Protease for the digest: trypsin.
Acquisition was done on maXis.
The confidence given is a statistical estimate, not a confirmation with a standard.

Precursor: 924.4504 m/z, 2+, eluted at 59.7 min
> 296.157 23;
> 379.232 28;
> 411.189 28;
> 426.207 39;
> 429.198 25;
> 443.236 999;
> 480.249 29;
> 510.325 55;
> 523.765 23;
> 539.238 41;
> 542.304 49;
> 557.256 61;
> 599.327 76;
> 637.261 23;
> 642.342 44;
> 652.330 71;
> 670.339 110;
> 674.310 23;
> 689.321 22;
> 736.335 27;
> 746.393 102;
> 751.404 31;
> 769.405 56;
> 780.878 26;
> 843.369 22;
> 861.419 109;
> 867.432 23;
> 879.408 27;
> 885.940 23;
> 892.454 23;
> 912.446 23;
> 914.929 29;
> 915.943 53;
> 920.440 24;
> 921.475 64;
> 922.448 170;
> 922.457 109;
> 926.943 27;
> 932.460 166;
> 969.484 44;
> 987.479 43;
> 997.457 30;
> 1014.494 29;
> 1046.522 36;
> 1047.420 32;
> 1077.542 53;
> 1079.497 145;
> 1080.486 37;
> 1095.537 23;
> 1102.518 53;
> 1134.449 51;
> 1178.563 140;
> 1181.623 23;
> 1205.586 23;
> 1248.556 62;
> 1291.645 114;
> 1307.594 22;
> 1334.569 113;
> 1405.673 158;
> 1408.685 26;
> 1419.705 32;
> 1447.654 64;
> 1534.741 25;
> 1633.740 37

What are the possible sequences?
EAIDQIVM[Oxidation]ADFGVPGNR
P(correct): 99%

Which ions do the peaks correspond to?
y4 (443.236) | y9 (932.460) | b13 (1405.673) | y10 (1079.497) | y11 (1178.563) | y12 (1291.645) | b6 (670.339) | y8 (861.419) | y7 (746.393) | y6 (599.327) | b6-H2O (652.330) | b5 (557.256) | b7 (769.405) | p-NH3^2 (915.943) | b10 (1102.518) | y5 (542.304) | a6 (642.342) | b9 (987.479) | y4-NH3 (426.207) | y13 (1419.705) | b7-H2O (751.404) | b4-H2O (411.189) | b4 (429.198) | y14 (1534.741) | b3-H2O (296.157) | p-CH4SO^2 (892.454)

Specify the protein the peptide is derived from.
Starch synthase 1, chloroplastic/amyloplastic (SS1, Q9FNF2), residues 106 to 122; number of other genes with the same peptide: 4.

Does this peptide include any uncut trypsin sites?
No missed sites.

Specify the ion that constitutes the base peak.
The peak at m/z 443.236 is y4: the last 4 residues (PGNR), charge 1+.